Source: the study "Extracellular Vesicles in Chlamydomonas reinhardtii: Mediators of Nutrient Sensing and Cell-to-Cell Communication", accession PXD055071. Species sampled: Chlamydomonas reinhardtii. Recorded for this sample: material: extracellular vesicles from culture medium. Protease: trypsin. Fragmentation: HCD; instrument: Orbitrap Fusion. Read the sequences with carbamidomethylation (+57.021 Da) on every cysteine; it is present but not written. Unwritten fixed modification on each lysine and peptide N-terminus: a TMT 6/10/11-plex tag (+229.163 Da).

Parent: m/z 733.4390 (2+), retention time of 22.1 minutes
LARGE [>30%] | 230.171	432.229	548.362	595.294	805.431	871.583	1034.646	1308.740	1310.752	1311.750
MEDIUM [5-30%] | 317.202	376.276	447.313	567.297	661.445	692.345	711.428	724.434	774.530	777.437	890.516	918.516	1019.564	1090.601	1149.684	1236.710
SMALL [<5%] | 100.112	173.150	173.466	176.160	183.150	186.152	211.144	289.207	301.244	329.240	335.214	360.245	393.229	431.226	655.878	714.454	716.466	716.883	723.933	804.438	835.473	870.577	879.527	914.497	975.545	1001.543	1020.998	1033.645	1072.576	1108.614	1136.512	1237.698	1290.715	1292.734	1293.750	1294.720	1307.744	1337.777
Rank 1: SDYPIITAK
Assignment confidence: confident, 99%
Elemental formula: C62[13C]8H114N12[15N]2O19; Calculated monoisotopic mass: 1464.8594 Da; Protein match: NAD(P)H dehydrogenase (quinone) (CHLRE_10g456100v5, Q19VH5); Residues: 57-65; Observed mass: 1464.863 Da
Fragment ions: 183.150: int PI-28 | 211.144: int PI | 230.171: intact tag | 289.207: a1 | 317.202: b1 | 376.276: y1 | 432.229: b2 | 447.313: y2 | 548.362: y3 | 567.297: a3 | 595.294: b3 | 661.445: y4 | 692.345: b4 | 724.434: precursor-18^2+ | 774.530: y5 | 777.437: a5 | 805.431: b5 | 871.583: y6 | 890.516: a6 | 918.516: b6 | 1001.543: b7-18 | 1019.564: b7 | 1034.646: y7 | 1090.601: b8 | 1149.684: y8